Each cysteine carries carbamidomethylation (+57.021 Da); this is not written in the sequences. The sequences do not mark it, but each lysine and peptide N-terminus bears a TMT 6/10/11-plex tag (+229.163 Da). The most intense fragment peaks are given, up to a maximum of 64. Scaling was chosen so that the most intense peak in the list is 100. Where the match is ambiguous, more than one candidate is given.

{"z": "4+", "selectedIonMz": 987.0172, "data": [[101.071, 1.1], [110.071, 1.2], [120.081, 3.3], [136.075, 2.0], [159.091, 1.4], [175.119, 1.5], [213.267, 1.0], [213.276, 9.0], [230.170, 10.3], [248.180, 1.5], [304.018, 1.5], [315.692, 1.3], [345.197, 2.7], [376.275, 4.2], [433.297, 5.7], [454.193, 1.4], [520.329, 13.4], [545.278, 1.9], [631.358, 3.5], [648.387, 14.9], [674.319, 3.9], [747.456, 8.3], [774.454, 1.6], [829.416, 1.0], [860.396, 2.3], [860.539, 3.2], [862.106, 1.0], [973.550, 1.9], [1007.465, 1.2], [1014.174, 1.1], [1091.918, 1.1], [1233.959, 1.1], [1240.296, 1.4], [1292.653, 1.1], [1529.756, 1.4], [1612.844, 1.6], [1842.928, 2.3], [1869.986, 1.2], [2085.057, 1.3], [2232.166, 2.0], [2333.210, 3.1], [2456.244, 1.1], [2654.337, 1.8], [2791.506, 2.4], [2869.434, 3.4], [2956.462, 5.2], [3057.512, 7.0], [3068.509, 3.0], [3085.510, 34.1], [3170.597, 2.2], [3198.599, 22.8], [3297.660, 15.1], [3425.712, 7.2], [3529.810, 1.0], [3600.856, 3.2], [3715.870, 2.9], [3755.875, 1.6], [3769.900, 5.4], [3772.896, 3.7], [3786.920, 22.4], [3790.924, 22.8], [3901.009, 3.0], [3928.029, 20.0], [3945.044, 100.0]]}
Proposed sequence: DAEEWFFTKTEELNREVATNSELVQSGK
Certainty: 99%
Other possibilities: -
Backbone bonds with an ion: 20 of 27
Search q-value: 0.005
Measured neutral mass: 3944.040 Da
Order taken from the database: T8-K9, E12-L13, N14-A18, T19-N20
Peaks accounted for: 101.07 immonium Q | 120.08 immonium F | 159.09 immonium W | 230.17 whole tag | 315.69 y4-H2O^2 | 345.20 b1 | 376.28 y1 | 433.30 y2 | 520.33 y3 | 545.28 b3 | 631.36 y4-NH3 | 648.39 y4 | 674.32 b4 | 747.46 y5 | 860.40 b5 | 860.54 y6 | 1007.47 b6 | 1612.84 b9 | 1842.93 b11 | 2085.06 b13 | 2232.17 y18 | 2333.21 y19 | 2654.34 b18 | 2791.51 y21 | 2869.43 b20 | 2956.46 b21 | 3057.51 a22 | 3068.51 b22-NH3 | 3085.51 b22 | 3170.60 a23 | 3198.60 b23 | 3297.66 b24 | 3425.71 b25 | 3529.81 y26 | 3600.86 y27 | 3945.04 precursor

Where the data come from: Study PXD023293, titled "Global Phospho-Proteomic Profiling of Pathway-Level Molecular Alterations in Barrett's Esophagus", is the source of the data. The sample derives from Homo sapiens. Conditions of this sample: material: esophageal biopsy; multiplexed: Barrett's esophagus, paired adjacent normal and non-Barrett's control biopsies. The sample was digested using trypsin. The peptides were measured on Q Exactive HF-X. Multiply charged fragments may be listed at their singly charged m/z, since the data were charge-deconvoluted.